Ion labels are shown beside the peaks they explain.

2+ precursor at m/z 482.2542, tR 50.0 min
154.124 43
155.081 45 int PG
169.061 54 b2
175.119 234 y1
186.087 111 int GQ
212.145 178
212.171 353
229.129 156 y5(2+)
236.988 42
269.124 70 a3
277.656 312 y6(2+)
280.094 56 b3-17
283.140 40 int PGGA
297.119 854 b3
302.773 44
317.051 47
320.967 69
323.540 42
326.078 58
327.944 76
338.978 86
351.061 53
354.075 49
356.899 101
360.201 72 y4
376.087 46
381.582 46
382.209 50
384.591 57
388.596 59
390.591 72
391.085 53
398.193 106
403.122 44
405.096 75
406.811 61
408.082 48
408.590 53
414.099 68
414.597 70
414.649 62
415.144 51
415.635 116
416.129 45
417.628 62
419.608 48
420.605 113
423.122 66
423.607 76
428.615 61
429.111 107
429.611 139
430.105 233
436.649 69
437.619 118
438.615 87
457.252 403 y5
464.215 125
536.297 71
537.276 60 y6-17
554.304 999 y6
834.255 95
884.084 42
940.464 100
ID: (-17.03)-QGQLPPGGAR
Certainty: 0.99
Modifications: cyclisation to pyroglutamate on the N-terminus
Formula: C41H66N14O13
Calculated monoisotopic mass: 962.4934 Da
Error: +0.5 ppm
Intensity explained: 46%
Bonds covered: 6 of 9
From protein: ENT domain-containing protein (CHLRE_07g328050v5, A0A2K3DJN9)
Position in protein: 68-77
Organism: Chlamydomonas reinhardtii
Observed mass: 962.494 Da
Order taken from the database: Q1-G2, G7-A9

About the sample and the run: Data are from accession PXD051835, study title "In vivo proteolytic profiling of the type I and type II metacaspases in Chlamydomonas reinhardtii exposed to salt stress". Species: Chlamydomonas reinhardtii. Conditions of this sample: material: cells; extract: N-terminal peptides enriched by strong cation exchange; mix: wild type (light label) and metacaspase mutant (heavy label). Proteins were proteolysed with trypsin. Tandem mass spectra were obtained on Q Exactive HF by means of HCD fragmentation.